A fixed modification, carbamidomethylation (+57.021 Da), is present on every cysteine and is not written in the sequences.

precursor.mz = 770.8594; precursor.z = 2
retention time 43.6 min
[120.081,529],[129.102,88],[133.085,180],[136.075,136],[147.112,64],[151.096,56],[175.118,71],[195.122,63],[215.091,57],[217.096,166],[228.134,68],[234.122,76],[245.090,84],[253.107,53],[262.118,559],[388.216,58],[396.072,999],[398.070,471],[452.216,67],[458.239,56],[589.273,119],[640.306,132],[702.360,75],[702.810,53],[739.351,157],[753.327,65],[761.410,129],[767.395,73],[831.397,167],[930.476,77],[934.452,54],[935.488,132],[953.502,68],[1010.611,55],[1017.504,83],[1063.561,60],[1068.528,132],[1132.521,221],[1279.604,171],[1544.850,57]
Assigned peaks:
- 262.118: b2
- 120.081: imm F
- 1132.521: y10
- 1279.604: y11
- 831.397: y7
- 640.306: y11++
- 1068.528: y10-CH4SO
- 589.273: y5
- 129.102: y1-H2O
- 245.090: b2-NH3
- 1017.504: y9
- 930.476: y8
- 234.122: a2
- 702.360: y6
- 953.502: y9-CH4SO
- 452.216: y4
- 147.112: y1
- 388.216: y4-CH4SO
Proposed peptides:
#1 FNFDSVELHGTM[Oxidation]K, 99%
Intensity explained: 46%; Cleavages seen: 9 of 12; Source protein: WD repeat-containing protein 20 (WDR20, Q8TBZ3); Organism: Homo sapiens

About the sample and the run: Sample species: Homo sapiens. Fragmented using HCD.